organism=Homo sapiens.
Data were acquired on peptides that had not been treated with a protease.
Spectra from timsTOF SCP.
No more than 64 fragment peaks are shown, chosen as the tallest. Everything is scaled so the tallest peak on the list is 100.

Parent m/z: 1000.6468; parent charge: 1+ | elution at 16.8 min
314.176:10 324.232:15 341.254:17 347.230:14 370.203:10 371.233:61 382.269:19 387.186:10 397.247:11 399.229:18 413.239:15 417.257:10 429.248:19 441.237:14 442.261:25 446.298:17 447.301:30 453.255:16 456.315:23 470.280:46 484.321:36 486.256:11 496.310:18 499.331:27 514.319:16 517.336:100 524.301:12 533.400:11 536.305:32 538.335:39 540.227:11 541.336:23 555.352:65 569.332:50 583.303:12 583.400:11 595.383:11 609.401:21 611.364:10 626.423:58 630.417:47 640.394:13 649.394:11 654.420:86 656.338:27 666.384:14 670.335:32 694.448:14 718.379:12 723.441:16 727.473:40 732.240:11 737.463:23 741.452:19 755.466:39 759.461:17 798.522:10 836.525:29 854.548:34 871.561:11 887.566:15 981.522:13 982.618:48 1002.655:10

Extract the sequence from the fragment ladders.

From precursor m/z 1000.6468 and charge 1+, the neutral mass comes to 999.640 Da.

The y series goes from the C-terminus, and its starting value is water plus a proton (19.018):
y 347.230: +328.212 = an unresolved gap
y 446.298: +99.068 = V
y 517.336: +71.038 = A
y 630.417: +113.081 = L/I
y 759.461: +129.044 = E
y 887.566: +128.105 = K
Gap between the last y ion and the whole peptide (MH+): 113.08 = L/I

b series, read from the N-terminus, beginning at a proton (1.007):
b 371.233: +370.226 = an unresolved gap
b 484.321: +113.088 = L/I
b 555.352: +71.031 = A
b 654.420: +99.068 = V
b 755.466: +101.046 = T
b 854.548: +99.082 = V
Gap from the last b ion to MH+ - H2O: 128.09 = K

Match = IKEIAVTVK, mass (calc.) = 999.633 Da. The steps do not tell L from I, so the letters chosen there are not shown by the ladders.

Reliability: confident, 99%
Matched peaks: y5 at 517.34; b6 at 654.42; b5 at 555.35; b3 at 371.23; a6 at 626.42; parent-H2O at 982.62; y6 at 630.42; a7 at 727.47; b7 at 755.47; b5-NH3 at 538.34; b4 at 484.32; b8 at 854.55; b8-H2O at 836.53; y5-H2O at 499.33; int(KEIA) at 442.26; a4 at 456.32; b7-H2O at 737.46; y7-H2O at 741.45; y4 at 446.30; y7 at 759.46; y8 at 887.57; int(EIAV) at 413.24; y3 at 347.23; int(EIA) at 314.18